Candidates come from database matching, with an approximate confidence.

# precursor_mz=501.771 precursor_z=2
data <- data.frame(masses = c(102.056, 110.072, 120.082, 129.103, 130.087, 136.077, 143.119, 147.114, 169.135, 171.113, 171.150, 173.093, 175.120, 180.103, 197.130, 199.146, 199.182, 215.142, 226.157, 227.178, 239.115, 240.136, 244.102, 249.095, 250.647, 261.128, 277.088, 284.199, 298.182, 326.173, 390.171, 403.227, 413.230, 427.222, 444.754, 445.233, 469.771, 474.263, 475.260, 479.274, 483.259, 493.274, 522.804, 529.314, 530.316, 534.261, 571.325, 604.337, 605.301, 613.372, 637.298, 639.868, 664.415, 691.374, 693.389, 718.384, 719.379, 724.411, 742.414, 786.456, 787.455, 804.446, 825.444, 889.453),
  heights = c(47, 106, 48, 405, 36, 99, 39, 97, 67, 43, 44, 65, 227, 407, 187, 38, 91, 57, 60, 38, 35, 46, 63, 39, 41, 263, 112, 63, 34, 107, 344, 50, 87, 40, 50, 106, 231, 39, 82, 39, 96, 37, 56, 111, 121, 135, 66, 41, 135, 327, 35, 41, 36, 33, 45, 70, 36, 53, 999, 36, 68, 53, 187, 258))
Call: IM[Oxidation]EIPVER
Reliability: very strong, 99%
Mods: oxidation on M2
Molecular formula: C43H75N11O14S
Monoisotopic mass: 1001.5216 Da
Share of listed intensity explained: 48%
Bond coverage: 6 of 7
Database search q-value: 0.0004
Order not shown by the fragments: V6-E7
Assignments: 175.120 (y1), 403.227 (y3), 250.647 (y4(2+)), 613.372 (y5), 742.414 (y6), 889.453 (y7), 445.233 (y7(2+)), 261.128 (b2), 390.171 (b3), 483.259 (y4-NH3), 298.182 (y5-H2O(2+)), 724.411 (y6-H2O), 413.230 (y7-CH4SO(2+)), 197.130 (b2-CH4SO), 326.173 (b3-CH4SO), 469.771 (p-CH4SO(2+)), 102.056 (immonium E)

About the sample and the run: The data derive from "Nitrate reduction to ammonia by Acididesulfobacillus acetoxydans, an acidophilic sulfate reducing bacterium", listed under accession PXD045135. Sample origin: Acididesulfobacillus acetoxydans. Digest: trypsin. Instrument: Orbitrap Exploris 480, HCD.